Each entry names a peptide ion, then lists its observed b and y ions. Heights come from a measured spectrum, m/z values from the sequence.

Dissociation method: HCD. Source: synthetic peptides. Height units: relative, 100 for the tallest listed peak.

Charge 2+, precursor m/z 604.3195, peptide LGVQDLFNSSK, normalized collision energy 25
[1094.548,40] = y10
[1037.526,10] = y9
[938.458,97] = y8
[810.399,100] = y7
[773.419,3] = b7
[695.372,33] = y6
[626.351,7] = b6
[582.288,53] = y5
[547.777,7] = y10(2+)
[519.267,57] = y9(2+)
[513.267,20] = b5
[469.733,33] = y8(2+)
[435.220,27] = y4
[398.240,23] = b4
[321.177,17] = y3
[270.181,33] = b3
[234.145,10] = y2
[171.113,20] = b2
[147.113,3] = y1

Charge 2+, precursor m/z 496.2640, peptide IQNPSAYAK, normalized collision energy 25
[878.437,10] = y8
[750.378,100] = y7
[636.335,42] = y6
[539.282,2] = y5
[452.250,2] = y4
[439.722,12] = y8(2+)
[381.213,3] = y3
[356.193,14] = b3
[318.671,2] = y6(2+)
[242.150,51] = b2
[218.150,2] = y2
[147.113,2] = y1

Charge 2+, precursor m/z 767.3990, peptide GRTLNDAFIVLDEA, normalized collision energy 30
[1315.700,20] = b12
[1200.674,22] = b11
[1087.589,80] = b10
[988.521,100] = b9
[875.437,75] = b8
[728.369,20] = b7
[657.331,14] = b6
[546.277,6] = y5
[544.298,10] = b10(2+)
[494.764,39] = b9(2+)
[447.209,14] = y4
[438.222,23] = b8(2+)
[334.124,15] = y3
[219.098,12] = y2